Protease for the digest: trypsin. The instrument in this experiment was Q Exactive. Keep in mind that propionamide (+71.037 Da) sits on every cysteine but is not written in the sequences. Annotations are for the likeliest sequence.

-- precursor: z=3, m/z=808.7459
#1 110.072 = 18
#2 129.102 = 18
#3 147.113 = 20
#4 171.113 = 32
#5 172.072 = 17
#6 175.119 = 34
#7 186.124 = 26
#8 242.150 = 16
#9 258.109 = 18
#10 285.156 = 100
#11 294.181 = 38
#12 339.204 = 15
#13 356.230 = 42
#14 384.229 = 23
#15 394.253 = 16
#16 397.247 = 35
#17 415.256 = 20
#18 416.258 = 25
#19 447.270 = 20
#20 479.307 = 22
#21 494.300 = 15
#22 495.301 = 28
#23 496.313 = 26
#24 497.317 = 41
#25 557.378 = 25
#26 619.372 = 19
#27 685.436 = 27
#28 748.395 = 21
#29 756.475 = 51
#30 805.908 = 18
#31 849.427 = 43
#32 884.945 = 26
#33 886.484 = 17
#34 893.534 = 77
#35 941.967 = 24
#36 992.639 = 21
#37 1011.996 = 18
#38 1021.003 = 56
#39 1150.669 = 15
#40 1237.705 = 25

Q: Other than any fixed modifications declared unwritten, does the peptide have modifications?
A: No.

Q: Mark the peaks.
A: imm. H (110.072), b2 (171.113), int(GN) (172.072), y1 (175.119), b3 (285.156), a4 (356.230), b4 (384.229), y8++ (447.270), y5 (557.378), y6 (685.436), y14++ (748.395), y7 (756.475), y15++ (805.908), y16++ (849.427), y17++ (884.945), y8 (893.534), y18++ (941.967), y20-H2O++ (1011.996), y20++ (1021.003), y11 (1150.669), y12 (1237.705)

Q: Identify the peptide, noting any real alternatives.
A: IGNVGTNASDEESSAVHAQGLVIR
Conf.: 99%